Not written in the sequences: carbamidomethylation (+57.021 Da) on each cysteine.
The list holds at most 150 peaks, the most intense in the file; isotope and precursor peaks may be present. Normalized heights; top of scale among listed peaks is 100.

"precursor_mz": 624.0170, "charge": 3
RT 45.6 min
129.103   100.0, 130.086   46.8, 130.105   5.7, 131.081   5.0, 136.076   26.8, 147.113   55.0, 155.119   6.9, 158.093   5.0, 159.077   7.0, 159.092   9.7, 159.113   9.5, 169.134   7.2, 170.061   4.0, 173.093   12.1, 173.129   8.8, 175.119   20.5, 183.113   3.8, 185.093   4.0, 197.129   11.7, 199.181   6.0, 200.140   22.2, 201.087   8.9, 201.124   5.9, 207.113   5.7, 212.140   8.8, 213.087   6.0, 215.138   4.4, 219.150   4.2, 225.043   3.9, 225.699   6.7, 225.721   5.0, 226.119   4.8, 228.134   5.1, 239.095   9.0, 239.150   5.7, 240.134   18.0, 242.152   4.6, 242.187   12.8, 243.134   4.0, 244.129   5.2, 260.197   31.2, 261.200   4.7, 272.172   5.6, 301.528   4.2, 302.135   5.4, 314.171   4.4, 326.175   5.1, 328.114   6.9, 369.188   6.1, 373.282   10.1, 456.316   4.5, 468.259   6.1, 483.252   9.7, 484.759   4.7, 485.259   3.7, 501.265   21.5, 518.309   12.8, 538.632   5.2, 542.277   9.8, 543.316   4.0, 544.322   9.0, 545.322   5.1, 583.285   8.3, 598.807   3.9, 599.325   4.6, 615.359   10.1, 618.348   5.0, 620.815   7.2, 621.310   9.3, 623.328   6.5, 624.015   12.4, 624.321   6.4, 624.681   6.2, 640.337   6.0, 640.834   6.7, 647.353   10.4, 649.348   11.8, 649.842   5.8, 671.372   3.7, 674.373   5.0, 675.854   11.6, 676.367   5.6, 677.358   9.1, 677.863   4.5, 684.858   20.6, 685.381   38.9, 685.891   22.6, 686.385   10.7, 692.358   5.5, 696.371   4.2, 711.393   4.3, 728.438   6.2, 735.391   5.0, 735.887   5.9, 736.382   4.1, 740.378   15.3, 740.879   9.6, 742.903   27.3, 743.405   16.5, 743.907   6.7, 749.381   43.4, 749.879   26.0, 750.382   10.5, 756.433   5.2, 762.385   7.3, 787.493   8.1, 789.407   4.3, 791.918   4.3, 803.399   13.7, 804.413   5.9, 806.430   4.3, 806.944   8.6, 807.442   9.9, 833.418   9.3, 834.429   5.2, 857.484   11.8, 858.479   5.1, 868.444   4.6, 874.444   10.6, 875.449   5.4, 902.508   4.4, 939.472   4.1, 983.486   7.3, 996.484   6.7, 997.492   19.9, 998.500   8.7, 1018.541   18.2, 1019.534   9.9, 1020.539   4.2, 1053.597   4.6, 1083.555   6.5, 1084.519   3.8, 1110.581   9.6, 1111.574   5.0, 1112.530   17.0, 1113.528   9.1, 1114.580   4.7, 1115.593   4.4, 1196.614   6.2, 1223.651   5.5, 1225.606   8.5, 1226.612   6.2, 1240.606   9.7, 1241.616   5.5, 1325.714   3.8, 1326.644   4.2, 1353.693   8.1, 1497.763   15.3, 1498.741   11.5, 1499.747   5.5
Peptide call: GSLKDVRPDDLTAEIIK
Reliability: 0.99
Alternatives: nothing close
PTMs: none
Chemical formula: C81H140N22O28
Calculated monoisotopic mass: 1869.0207 Da
Precursor mass error: +4.5 ppm
Intensity explained: 48%
Cleavages seen: 12 of 16
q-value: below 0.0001
Precursor neutral mass: 1869.029 Da
Residues the ladder does not order: G1-L3, V6-R7, P8-D9
Interpreted peaks:
147.113,y1 +K
260.197,y2 +I
373.282,y3 +I
787.493,y7
902.508,y8 +D
1114.580,y10 +PD
685.381,y12++ +VR
742.903,y13++ +D
806.944,y14++ +K
501.265,b5
756.433,b7 +VR
484.759,b9++ +PD
1083.555,b10 +D
542.277,b10++
1196.614,b11 +L
598.807,b11++
649.348,b12++ +T
684.858,b13++ +A
1497.763,b14 +E
749.381,b14++
129.103,y1-H2O
130.086,y1-NH3
242.187,y2-H2O
240.134,b3-H2O
483.252,b5-H2O
640.337,b12-H2O++
640.834,b12-NH3++
675.854,b13-H2O++
740.378,b14-H2O++
728.438,a7
618.348,p-NH3+++
624.015,p+++
302.135,TAE internal
314.171,AEI internal
328.114,PDD internal
369.188,RPD internal
468.259,DVRP internal
130.105,y1-H2O 13C
261.200,y2 13C
485.259,b9++ 13C
740.879,b14-H2O++ 13C
743.405,y13++ 13C
743.907,y13++ 13C2
749.879,b14++ 13C
750.382,b14++ 13C2
807.442,y14++ 13C
1115.593,y10 13C

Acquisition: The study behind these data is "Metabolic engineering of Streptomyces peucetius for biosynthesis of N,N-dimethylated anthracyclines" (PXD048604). Organism(s): Streptomyces peucetius subsp. caesius. Protease for the digest: trypsin. MS instrument: Q Exactive HF | fragmentation: HCD.